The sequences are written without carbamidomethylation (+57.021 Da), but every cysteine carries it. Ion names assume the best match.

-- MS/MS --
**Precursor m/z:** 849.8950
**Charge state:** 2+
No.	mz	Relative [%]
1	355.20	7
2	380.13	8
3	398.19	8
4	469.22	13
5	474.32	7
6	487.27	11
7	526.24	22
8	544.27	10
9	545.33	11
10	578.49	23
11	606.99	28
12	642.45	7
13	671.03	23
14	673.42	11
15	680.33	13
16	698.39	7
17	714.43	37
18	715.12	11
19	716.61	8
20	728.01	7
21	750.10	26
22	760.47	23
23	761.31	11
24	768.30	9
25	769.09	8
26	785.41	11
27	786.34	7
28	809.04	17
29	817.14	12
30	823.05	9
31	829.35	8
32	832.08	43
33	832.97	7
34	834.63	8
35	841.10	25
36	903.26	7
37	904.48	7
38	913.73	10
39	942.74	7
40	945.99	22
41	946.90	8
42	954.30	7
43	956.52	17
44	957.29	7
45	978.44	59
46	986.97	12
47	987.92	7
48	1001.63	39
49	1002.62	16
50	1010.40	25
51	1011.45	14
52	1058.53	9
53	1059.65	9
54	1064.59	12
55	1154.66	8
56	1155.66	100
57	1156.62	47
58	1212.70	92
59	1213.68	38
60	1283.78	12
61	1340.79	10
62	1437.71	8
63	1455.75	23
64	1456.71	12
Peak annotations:
- 474.32: y4
- 545.33: y5 +A
- 673.42: y7 +GA
- 760.47: y8 +S
- 1001.63: y11 +PGS
- 1058.53: y12 +G
- 1155.66: y13 +P
- 578.49: y13^2+
- 1212.70: y14 +G
- 606.99: y14^2+
- 1283.78: y15 +A
- 642.45: y15^2+
- 1340.79: y16 +G
- 671.03: y16^2+
- 714.43: y17^2+ +S
- 750.10: y18^2+ +A
- 785.41: y19^2+ +A
- 487.27: b6
- 544.27: b7 +G
- 698.39: b9 +PG
- 1154.66: b15
- 1455.75: b18 +ATE
- 355.20: y3-H2O
- 398.19: b5-H2O
- 469.22: b6-H2O
- 526.24: b7-H2O
- 680.33: b9-H2O
- 1437.71: b18-H2O
- 841.10: prec-H2O^2+
- 761.31: y8 iso1
- 1002.62: y11 iso1
- 1156.62: y13 iso1
- 1213.68: y14 iso1
- 1456.71: b18 iso1
Best hit: EAASGAGPGPGSSGAATEPK
Est. probability: 99%
Molecular formula: C69H111N21O29 | Calculated monoisotopic mass: 1697.7857 Da | Precursor error: -6.0 ppm | Explained intensity: 66% | Bond coverage: 14 of 19 | Source protein: CP-type G domain-containing protein (CHLRE_16g680944v5, A0A2K3CU15) | Location: 288-307 | Species: Chlamydomonas reinhardtii

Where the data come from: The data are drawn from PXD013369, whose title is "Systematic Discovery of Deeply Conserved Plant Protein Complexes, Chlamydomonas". Sample species: Chlamydomonas reinhardtii. Sample conditions: run type: fraction series; strain: UTEX 2337 (cell wall-less); material: whole cells; extract: nuclear extract (CelLytic PN kit); method: size exclusion fractionation (BioSep-SEC-s4000), Orbitrap Fusion; fraction: 34. Enzyme: trypsin. Low-resolution MS/MS; allow 0.5 m/z on fragment masses.